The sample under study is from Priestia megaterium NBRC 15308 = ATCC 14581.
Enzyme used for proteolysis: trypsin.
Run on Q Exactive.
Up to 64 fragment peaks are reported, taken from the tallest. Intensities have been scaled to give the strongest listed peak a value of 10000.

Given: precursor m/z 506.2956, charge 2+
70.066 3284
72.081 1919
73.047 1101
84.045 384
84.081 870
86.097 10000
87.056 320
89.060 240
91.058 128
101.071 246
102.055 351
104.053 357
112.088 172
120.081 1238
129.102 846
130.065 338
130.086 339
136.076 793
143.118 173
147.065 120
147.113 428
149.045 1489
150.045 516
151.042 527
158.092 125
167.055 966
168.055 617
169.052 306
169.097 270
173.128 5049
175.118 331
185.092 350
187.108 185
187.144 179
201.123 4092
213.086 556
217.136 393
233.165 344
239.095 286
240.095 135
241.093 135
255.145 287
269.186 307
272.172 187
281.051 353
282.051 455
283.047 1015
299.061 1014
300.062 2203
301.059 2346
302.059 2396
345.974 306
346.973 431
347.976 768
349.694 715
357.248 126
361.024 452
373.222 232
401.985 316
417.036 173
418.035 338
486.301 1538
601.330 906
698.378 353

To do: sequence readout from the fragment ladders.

Precursor m/z = 506.2956, charge = 2+, neutral mass = 1010.577 Da.

y ions in order from the C-terminus, measured from water plus a proton (19.018):
y1 175.118: +156.100 = R
y2 272.172: +97.054 = P
y3 373.222: +101.050 = T
y4 486.301: +113.079 = L/I
y5 601.330: +115.029 = D
y6 698.378: +97.048 = P
From the final y ion to the full peptide (MH+): 313.21 = unidentified residues

That gives [gap 313.21]PDLTPR; these steps do not settle the rest. L = Leu or Ile.

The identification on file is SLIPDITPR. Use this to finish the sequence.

313.21 = SLI (calculated 313.200)
Total: 1010.576 Da calculated, 1010.577 Da from the precursor.

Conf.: firm, 99%
What each peak is: 70.07: imm(P), 86.10: imm(L/I), 112.09: imm(R-NH3), 158.09: y1-NH3, 173.13: a2, 175.12: y1, 185.09: int. PD-CO, 201.12: b2, 213.09: int. PD, 255.15: y2-NH3, 272.17: y2, 349.69: y6^2, 373.22: y3, 486.30: y4, 601.33: y5, 698.38: y6